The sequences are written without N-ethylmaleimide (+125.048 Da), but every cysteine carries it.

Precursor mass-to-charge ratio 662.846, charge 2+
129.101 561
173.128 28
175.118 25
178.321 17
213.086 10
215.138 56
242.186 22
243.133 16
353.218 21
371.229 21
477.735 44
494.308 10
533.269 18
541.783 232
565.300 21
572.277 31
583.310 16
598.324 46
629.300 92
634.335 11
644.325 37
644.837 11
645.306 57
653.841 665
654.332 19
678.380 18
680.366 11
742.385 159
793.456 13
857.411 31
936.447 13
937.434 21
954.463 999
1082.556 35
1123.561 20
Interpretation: ELKPDLGPNGER
Certainty: near certain, 99%
Other candidates: none close
Elemental formula: C56H93N17O20 | Calculated monoisotopic mass: 1323.6783 Da | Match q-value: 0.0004 | Species: Rhodotorula toruloides | Measured neutral mass: 1323.677 Da | Residues the ladder does not order: P8-E11
Interpreted peaks: 175.118 = y1 +R | 572.277 = y5 | 629.300 = y6 +G | 742.385 = y7 +L | 857.411 = y8 +D | 954.463 = y9 +P | 477.735 = y9++ | 1082.556 = y10 +K | 541.783 = y10++ | 598.324 = y11++ +L | 243.133 = b2 +EL | 371.229 = b3 +K | 583.310 = b5 +PD | 936.447 = y9-H2O | 937.434 = y9-NH3 | 533.269 = y10-NH3++ | 353.218 = b3-H2O | 565.300 = b5-H2O | 678.380 = b6-H2O | 215.138 = a2 | 653.841 = precursor-H2O++ | 654.332 = precursor-NH3++ | 213.086 = internal PD | 242.186 = internal LK

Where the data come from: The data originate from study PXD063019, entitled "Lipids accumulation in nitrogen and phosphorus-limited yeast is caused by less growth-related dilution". Organisms in this study: Yarrowia lipolytica and Rhodotorula toruloides. Conditions of this sample: strain: IFO0880; material: cells; method: label-free data-dependent acquisition, Orbitrap Fusion Lumos. Proteins were cut into peptides with trypsin. Tandem mass spectra were obtained by HCD.